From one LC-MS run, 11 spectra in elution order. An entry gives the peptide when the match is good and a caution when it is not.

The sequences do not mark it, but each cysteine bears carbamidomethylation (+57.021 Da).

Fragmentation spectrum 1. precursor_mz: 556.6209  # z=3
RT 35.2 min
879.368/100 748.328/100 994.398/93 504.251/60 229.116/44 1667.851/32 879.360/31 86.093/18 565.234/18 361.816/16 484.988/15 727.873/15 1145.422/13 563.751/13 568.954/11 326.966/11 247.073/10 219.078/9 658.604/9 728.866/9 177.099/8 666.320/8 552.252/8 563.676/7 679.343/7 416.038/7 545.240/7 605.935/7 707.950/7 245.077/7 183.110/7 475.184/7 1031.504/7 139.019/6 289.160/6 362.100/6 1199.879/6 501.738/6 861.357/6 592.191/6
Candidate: VNPPTKHEVYEAQR, probable, 90%
Matched intensity: 9%; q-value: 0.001; From protein: Uncharacterized protein (CPM_1572, A0A1N5VYV9); Taxon: Cuniculiplasma divulgatum; Residues the ladder does not order: V1-N2, P4-K6, H7-V9, Y10-R14
Peak annotations: precursor at 1667.851, y12 2+ at 727.873, y5 at 666.320, y11 2+ at 679.343, y8 at 1031.504

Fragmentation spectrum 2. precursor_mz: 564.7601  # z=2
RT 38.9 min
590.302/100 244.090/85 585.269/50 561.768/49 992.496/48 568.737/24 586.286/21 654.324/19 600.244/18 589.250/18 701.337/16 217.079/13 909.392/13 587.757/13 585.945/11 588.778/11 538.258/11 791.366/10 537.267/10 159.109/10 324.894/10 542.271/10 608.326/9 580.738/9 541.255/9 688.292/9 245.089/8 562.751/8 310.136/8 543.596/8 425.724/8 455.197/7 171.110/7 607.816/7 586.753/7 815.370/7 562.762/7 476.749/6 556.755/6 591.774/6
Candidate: ANQNYSEFR, probable, 90%
Matched intensity: 5%; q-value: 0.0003; Residues the ladder does not order: A1-Q3, S6-R9
Peak annotations: y5 at 701.337, y4 at 538.258, y6 at 815.370

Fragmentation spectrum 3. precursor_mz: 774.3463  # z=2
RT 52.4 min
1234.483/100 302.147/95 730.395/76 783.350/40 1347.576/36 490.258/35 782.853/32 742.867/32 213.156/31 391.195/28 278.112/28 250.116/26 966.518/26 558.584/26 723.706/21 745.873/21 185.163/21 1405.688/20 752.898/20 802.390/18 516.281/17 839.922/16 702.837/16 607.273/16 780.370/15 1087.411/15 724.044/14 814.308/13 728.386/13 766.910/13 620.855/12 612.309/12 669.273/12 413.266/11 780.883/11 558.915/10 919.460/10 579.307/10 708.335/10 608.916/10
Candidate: HLDMDSDIMIDSR, uncertain, 60%; alternatively other, uncertain, 40%
Peak annotations: y4 at 490.258, b7 at 814.308

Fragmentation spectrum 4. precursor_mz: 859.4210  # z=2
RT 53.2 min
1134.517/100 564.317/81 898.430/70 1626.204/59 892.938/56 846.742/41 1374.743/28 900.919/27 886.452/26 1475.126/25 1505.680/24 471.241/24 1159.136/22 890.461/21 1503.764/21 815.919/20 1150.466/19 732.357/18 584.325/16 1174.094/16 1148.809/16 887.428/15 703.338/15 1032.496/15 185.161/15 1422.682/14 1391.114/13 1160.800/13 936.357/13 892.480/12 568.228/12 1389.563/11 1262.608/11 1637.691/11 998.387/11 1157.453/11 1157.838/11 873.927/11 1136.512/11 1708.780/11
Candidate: VIEELGEDEEDITVK, uncertain, 60%; alternatively other, uncertain, 40%
Peak annotations: y10 at 1134.517, y13 at 1505.680, b4 at 471.241, b5 at 584.325

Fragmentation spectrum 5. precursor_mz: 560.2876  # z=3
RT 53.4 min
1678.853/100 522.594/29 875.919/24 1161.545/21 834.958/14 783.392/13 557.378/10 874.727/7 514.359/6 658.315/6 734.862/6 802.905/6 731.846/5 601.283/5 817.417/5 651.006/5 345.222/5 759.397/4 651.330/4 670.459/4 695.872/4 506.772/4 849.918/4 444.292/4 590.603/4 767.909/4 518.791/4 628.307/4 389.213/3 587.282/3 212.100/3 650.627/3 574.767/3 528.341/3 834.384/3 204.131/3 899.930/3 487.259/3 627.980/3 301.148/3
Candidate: IPNVWHGDLESQVGK, probable, 90%
Matched intensity: 45%; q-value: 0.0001; From protein: Elongation factor 2 (fusA, A0A1N5VJN9); Taxon: Cuniculiplasma divulgatum; Residues the ladder does not order: N3-V4, W5-V13, G14-K15
Peak annotations: precursor at 1678.853, y14 3+ at 522.594, y14 2+ at 783.392, y13 2+ at 734.862, y11 2+ at 628.307, y2 at 204.131

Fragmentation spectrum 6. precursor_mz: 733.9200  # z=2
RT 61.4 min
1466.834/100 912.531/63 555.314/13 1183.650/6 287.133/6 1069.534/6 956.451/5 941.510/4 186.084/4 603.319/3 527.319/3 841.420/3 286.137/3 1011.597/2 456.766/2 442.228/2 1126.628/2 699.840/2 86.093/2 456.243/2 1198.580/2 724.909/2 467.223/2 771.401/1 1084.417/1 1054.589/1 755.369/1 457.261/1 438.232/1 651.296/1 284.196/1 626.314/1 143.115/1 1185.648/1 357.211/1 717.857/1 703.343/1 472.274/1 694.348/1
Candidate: GILGDVPIVSNQVR, probable, 90%
Matched intensity: 80%; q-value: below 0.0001; Residues the ladder does not order: G1-L3, P7-V9, S10-R14
Peak annotations: precursor at 1466.834, y8 at 912.531, b6 at 555.314, y11 at 1183.650, y5 at 603.319, a6 at 527.319, internal-LGD at 286.137, y9 at 1011.597, y8 2+ at 456.766, y10 at 1126.628, b5 at 456.243, precursor-H2O 2+ at 724.909, b5-H2O at 438.232, b3 at 284.196

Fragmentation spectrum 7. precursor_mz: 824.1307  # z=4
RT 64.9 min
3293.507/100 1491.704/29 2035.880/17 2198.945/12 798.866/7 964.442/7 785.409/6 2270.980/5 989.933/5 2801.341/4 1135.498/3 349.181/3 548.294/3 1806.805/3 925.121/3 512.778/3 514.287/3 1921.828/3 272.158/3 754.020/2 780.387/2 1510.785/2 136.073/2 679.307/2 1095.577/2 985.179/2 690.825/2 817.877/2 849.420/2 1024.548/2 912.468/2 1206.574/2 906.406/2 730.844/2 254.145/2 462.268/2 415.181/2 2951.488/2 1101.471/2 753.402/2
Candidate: WANPELTVIAYGGDGDGFNEGTQHFYHAAR, uncertain, 60%; alternatively other, uncertain, 40%
Peak annotations: precursor at 3293.507, y19 at 2035.880, y20 at 2198.945, y18 2+ at 989.933, y21 2+ at 1135.498, y16 at 1806.805, y17 at 1921.828, y19 3+ at 679.307, b10 at 1095.577, y14 2+ at 817.877, b9 at 1024.548

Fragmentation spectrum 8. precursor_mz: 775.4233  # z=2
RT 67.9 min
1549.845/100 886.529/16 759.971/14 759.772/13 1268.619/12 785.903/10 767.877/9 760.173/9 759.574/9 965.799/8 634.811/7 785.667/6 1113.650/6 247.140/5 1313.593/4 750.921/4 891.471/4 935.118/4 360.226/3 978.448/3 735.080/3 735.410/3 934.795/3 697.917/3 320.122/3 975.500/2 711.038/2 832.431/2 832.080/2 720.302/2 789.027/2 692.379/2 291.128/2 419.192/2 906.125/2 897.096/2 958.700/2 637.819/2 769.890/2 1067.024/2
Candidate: YSSVGGIPITDLLSK, uncertain, 60%; alternatively other, uncertain, 40%
Peak annotations: precursor at 1549.845, y8 at 886.529, y11 at 1113.650, b3-H2O at 320.122, b10 at 975.500, b4-H2O at 419.192

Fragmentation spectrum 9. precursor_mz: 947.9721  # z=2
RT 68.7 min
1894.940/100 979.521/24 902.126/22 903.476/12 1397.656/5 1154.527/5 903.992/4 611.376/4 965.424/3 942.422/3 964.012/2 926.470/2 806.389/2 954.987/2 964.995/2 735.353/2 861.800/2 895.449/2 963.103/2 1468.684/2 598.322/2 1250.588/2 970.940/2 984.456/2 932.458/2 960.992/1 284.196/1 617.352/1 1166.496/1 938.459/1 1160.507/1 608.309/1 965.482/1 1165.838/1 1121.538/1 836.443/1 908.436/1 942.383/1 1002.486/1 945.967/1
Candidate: EAILAFEESVASASDIDK, probable, 90%
Matched intensity: 50%; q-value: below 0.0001; From protein: 3-hydroxyacyl-CoA dehydrogenase (CPM_0853, A0A1N5U9Q8); Taxon: Cuniculiplasma divulgatum; Residues the ladder does not order: E1-L4, E8-V10, S12-K18
Peak annotations: precursor at 1894.940, y13 at 1397.656, y8 at 806.389, y7 at 735.353, y14 at 1468.684, y12 at 1250.588, y11 at 1121.538

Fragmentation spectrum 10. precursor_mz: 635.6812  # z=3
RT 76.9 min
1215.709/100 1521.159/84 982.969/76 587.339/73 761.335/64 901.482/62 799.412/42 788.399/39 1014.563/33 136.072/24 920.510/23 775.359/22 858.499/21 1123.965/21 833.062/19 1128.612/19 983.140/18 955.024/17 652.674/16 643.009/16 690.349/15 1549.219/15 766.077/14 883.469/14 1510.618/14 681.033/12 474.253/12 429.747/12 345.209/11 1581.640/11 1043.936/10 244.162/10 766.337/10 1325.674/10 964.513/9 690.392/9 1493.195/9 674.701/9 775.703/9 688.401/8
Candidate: FGSADVIPFIPVSEVSLK, uncertain, 60%; alternatively other, uncertain, 40%
Peak annotations: y11 at 1215.709, y8 at 858.499, b7 at 690.349, y8 2+ at 429.747

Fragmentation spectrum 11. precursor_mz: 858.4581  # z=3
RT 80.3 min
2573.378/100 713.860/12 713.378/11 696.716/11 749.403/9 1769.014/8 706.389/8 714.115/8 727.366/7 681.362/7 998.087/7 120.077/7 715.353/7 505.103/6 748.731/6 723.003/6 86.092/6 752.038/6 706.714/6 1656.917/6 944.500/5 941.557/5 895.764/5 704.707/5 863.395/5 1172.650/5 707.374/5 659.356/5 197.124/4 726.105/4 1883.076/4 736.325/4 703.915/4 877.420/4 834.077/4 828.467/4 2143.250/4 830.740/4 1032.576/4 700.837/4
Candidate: DNDSFLLLIIEPDKVQDASTVIK, uncertain, 60%; alternatively other, uncertain, 40%
Peak annotations: precursor at 2573.378, y16 at 1769.014, y13-H2O 2+ at 706.389, y18 2+ at 998.087, y17 2+ at 941.557, y21 2+ at 1172.650, y15 2+ at 828.467

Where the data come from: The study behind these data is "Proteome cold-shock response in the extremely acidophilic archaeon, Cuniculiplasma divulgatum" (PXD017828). Taxonomy: Cuniculiplasma divulgatum. The protein sample was treated with trypsin for digestion.